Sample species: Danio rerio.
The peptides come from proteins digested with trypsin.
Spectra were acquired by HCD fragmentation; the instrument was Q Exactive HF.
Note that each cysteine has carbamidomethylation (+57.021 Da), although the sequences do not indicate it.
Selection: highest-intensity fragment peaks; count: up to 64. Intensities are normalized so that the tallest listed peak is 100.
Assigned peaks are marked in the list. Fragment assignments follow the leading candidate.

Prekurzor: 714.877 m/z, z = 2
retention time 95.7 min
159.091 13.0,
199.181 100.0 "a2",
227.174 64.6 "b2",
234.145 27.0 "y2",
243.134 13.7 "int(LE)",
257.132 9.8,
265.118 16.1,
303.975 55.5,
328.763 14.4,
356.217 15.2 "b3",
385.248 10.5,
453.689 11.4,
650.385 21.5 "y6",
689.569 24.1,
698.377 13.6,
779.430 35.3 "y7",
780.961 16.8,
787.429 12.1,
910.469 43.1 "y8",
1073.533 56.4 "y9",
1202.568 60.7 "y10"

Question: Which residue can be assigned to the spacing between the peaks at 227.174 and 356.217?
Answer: The gap equals 129.043 and corresponds to glutamate (E), which has a residue mass of 129.043.

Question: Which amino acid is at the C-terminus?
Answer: Lysine, i.e. K.

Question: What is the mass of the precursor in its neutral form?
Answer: 1427.739 Da = 2 × (m/z − 1.00728).

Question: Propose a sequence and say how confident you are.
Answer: ILEYMEGFLVSK
Estimated confidence: near certain